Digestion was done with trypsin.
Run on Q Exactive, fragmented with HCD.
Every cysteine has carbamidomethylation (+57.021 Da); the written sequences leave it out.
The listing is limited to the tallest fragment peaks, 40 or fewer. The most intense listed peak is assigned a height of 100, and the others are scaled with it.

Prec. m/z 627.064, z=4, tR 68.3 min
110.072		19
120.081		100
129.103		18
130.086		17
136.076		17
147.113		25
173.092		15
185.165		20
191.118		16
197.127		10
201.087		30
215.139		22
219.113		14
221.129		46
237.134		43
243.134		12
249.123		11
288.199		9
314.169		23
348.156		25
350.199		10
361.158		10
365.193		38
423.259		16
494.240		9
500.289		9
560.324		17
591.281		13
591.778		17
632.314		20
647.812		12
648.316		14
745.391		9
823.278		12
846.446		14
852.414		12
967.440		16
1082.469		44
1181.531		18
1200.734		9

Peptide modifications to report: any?
Negative.

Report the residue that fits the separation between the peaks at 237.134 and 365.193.
The step is 128.059; glutamine (Q) has residue mass 128.059 and matches it.

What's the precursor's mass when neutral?
A neutral mass of 2504.227 Da follows from (m/z − 1.00728) × 4.

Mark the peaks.
y1+ at 147.113, y3+ at 423.259, y4+ at 560.324, y6+ at 852.414, y7+ at 967.440, y8+ at 1082.469, y9+ at 1181.531, y9++ at 591.281, y10++ at 647.812, b2+ at 237.134, b3+ at 365.193, y1-H2O+ at 129.103, y1-NH3+ at 130.086, b6-H2O+ at 632.314, b7-H2O+ at 745.391, b8-H2O+ at 846.446, int. AE-CO at 173.092, int. FA-CO at 191.118, int. TL-H2O at 197.127, int. AE at 201.087, int. TL at 215.139, int. FA at 219.113, int. TF-CO at 221.129, int. EL at 243.134, int. TF at 249.123, int. AEL at 314.169, int. FAE at 348.156, imm. H at 110.072, imm. F at 120.081, imm. Y at 136.076, y9++ iso1 at 591.778, y10++ iso1 at 648.316

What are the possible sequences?
  VHQPSTLTFAELVDDYEHYIK - high

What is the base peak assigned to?
Peak m/z 120.081 -> imm. F: the immonium ion of phenylalanine.